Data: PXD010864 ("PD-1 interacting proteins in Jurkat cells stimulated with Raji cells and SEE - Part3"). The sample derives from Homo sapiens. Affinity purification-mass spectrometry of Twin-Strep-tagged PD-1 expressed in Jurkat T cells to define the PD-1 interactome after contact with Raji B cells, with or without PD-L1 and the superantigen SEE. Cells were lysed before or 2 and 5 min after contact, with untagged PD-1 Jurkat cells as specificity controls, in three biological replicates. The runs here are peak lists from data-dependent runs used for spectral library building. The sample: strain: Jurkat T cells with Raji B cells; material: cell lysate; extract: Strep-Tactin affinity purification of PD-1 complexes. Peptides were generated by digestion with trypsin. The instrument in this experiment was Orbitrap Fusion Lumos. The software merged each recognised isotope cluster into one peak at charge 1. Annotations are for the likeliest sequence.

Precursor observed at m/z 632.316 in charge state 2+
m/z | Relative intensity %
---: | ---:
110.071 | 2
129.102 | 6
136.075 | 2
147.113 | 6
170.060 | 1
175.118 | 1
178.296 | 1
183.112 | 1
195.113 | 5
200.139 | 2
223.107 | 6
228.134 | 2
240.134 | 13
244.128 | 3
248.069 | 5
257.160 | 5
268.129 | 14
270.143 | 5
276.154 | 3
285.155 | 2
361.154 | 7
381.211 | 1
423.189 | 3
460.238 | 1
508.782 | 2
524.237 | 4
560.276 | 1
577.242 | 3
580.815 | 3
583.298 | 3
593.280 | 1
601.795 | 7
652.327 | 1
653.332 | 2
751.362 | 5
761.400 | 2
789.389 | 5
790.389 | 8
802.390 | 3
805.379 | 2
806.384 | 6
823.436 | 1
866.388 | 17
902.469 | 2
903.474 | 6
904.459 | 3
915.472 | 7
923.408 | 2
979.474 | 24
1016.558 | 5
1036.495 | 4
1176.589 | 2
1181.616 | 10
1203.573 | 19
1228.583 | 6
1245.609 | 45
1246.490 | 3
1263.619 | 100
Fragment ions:
* 147.113 = y1 +K
* 276.154 = y2 +E
* 423.189 = y3 +M(+15.99)
* 524.237 = y4 +T
* 751.362 = y6 +NL
* 866.388 = y7 +D
* 979.474 = y8 +L
* 285.155 = b2 +(+57.02)-QV
* 129.102 = y1-H2O
* 460.238 = y4-CH4SO
* 802.390 = y7-CH4SO
* 915.472 = y8-CH4SO
* 268.129 = b2-NH3
* 381.211 = b3-NH3
* 823.436 = b7-H2O
* 257.160 = a2
* 1263.619 = prec
Candidate: (+57.02)-QVLDNLTM(+15.99)EK (possible, 60%) / another sequence or form (possible, 40%)